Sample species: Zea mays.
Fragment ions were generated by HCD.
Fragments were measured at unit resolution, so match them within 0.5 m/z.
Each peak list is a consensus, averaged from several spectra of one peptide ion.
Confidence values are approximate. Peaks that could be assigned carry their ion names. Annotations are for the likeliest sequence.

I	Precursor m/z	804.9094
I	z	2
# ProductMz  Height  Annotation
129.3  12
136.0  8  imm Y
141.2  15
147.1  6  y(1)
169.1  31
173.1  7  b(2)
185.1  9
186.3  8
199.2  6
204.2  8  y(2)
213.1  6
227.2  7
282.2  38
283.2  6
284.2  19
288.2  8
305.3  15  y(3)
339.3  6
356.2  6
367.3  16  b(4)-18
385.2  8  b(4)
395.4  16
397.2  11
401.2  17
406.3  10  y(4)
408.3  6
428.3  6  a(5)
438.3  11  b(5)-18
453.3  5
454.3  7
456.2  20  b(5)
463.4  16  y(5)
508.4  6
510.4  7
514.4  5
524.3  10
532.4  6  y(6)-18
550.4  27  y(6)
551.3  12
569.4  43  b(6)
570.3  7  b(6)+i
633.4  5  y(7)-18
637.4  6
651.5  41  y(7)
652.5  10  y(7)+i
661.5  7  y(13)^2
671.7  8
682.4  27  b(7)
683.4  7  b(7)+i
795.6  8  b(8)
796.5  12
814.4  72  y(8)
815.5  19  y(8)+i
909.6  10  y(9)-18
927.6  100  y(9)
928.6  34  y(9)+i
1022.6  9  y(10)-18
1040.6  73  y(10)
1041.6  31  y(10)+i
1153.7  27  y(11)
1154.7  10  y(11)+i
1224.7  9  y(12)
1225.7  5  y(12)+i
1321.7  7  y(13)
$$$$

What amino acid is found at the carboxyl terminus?
Lysine (K)

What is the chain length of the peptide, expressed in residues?
16 residues.

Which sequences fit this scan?
1. GDDPALILYTSGTTGK - 99%

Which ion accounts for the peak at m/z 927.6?
The identity of the m/z 927.6 peak is y(9): the last 9 residues (LYTSGTTGK), charge 1+.

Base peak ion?
For m/z 927.6, the assignment is y(9): the last 9 residues (LYTSGTTGK), charge 1+.

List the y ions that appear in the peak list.
y1, y2, y3, y4, y5, y6, y7, y8, y9, y10, y11, y12 and y13.